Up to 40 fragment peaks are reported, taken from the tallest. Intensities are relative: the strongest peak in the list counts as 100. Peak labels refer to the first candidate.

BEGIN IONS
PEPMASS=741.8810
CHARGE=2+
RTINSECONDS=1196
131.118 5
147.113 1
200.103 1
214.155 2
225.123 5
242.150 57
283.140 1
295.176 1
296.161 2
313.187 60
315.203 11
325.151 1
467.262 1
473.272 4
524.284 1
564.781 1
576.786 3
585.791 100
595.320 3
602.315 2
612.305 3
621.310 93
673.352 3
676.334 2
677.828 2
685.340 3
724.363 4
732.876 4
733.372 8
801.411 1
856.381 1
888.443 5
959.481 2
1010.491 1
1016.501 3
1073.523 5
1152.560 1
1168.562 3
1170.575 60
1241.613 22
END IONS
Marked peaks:
147.11 → y1 +K
315.20 → y3 +PA
473.27 → y5 +GT
602.32 → y6 +E
673.35 → y7 +A
801.41 → y8 +Q
888.44 → y9 +S
959.48 → y10 +A
1016.50 → y11 +G
1073.52 → y12 +G
1170.58 → y13 +P
585.79 → y13 2+
1241.61 → y14 +A
621.31 → y14 2+
685.34 → y15 2+ +Q
242.15 → b2 +LQ
313.19 → b3 +A
467.26 → b5 +PG
524.28 → b6 +G
595.32 → b7 +A
1010.49 → b11
1168.56 → b13 +GT
1152.56 → y13-H2O
576.79 → y13-H2O 2+
612.31 → y14-H2O 2+
676.33 → y15-H2O 2+
225.12 → b2-NH3
295.18 → b3-H2O
296.16 → b3-NH3
214.16 → a2
732.88 → precursor-H2O 2+
733.37 → precursor-NH3 2+
200.10 → internal QA
283.14 → internal APGG
Candidate sequences:
1. LQAPGGASQAEGTPAK - 99%
Modified residues: none
Formula: C62H103N19O23
Matched intensity: 97%
Cleavages seen: 13 of 15
Residues the ladder does not order: G12-T13, P14-A15

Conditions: Sample conditions: run type: standard. Ion dissociation was performed by HCD. These are synthetic peptides, not a digest.